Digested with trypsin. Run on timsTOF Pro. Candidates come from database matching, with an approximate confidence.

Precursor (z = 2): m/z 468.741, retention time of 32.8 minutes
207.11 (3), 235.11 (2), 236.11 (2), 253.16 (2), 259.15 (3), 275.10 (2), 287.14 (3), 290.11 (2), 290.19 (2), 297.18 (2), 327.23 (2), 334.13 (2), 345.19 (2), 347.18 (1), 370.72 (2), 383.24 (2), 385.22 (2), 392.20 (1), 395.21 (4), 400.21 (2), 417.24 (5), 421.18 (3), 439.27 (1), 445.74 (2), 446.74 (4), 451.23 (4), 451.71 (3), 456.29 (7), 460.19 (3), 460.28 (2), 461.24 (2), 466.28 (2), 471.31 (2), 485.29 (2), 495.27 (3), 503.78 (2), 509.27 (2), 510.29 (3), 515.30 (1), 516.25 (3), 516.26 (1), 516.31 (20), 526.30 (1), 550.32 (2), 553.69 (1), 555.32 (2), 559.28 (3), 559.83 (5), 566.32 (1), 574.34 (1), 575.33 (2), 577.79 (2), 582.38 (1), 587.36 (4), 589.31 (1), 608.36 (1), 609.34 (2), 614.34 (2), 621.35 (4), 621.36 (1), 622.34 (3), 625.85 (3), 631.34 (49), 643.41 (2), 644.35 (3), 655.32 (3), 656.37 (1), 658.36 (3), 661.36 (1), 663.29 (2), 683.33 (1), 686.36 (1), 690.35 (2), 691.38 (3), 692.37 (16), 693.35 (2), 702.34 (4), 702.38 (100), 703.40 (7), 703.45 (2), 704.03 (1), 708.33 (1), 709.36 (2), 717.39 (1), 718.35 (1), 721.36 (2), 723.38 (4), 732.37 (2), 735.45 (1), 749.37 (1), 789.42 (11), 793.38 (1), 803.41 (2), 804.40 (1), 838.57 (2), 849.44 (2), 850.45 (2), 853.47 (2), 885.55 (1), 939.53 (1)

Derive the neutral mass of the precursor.
Neutral mass = 2 × (m/z − 1.00728) = 935.467 Da.

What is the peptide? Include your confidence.
SFADVLRE (0.99)

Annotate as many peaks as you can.
207.11 a_2; 235.11 b_2; 287.14 y_2-NH3; 395.21 b_7²⁺; 400.21 y_3-NH3; 417.24 y_3; 421.18 b_4; 516.31 y_4; 631.34 y_5; 702.38 y_6; 789.42 b_7; 849.44 y_7

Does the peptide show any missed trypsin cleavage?
Uncut after R7; total 1.

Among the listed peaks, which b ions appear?
b2, b4 and b7.

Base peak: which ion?
Assignment for m/z 702.38: y_6, i.e. the last 6 residues (ADVLRE), charge 1+.